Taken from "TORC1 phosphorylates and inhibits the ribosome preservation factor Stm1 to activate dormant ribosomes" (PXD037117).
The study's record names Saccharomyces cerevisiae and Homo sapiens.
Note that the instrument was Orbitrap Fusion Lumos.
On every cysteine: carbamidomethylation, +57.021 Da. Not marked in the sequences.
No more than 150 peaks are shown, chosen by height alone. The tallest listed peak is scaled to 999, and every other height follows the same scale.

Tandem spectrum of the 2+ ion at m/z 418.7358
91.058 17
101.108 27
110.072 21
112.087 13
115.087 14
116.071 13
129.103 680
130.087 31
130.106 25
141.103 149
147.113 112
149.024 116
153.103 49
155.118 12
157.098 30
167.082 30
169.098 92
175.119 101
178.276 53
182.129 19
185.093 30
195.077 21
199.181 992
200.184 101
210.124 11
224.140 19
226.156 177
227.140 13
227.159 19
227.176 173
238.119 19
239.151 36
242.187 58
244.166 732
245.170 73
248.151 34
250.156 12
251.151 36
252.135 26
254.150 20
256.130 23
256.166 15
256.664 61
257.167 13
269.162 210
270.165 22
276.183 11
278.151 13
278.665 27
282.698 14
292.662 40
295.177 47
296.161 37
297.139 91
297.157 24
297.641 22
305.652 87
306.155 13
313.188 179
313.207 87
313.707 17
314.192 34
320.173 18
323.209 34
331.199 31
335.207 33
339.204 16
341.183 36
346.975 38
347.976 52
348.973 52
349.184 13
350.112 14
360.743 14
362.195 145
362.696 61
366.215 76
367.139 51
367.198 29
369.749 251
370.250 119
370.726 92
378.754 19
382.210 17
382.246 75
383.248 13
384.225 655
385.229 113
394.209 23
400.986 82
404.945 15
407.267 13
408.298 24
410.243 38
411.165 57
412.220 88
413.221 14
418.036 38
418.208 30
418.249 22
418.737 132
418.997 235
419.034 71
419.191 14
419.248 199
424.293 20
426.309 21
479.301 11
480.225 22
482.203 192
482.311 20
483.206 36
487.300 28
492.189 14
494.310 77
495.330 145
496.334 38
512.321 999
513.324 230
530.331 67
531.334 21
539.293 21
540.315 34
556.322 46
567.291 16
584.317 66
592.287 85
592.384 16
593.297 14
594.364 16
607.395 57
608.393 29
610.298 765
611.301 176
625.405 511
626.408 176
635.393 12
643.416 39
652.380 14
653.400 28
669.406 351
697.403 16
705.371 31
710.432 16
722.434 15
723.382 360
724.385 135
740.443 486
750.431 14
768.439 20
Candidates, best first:
#1 LIKPGT[Phospho]K [99%]
Mods: phosphorylation on T6
Calculated mass: 835.4569 Da
Bond coverage: 4 of 6
Residues whose order the peaks leave open: P4-T6
Interpreted peaks:
mz,ion
101.108,Imm-K
129.103,y1-H2O+
130.087,y1-NH3+
130.106,y1-H2O+ isotope
147.113,y1+
199.181,a2+
200.184,a2+ isotope
226.156,KP internal
227.159,KP internal isotope
227.176,b2+
242.187,IK internal
256.664,y5-H3PO4++
257.167,y5-H3PO4++ isotope
297.139,y5-NH3++
297.641,y5-NH3++ isotope
305.652,y5++
306.155,y5++ isotope
313.207,y6-H3PO4++
313.707,y6-H3PO4++ isotope
362.195,y6++
362.696,y6++ isotope
367.139,y3-H2O+
369.749,p-H3PO4++
370.250,p-H3PO4++ isotope
384.225,y4-H3PO4+
385.229,y4-H3PO4+ isotope
418.737,p++
482.203,y4+
483.206,y4+ isotope
512.321,y5-H3PO4+
513.324,y5-H3PO4+ isotope
592.287,y5-H2O+
592.384,b6-H3PO4+
593.297,y5-H2O+ isotope
610.298,y5+
611.301,y5+ isotope
625.405,y6-H3PO4+
626.408,y6-H3PO4+ isotope
705.371,y6-H2O+
723.382,y6+
724.385,y6+ isotope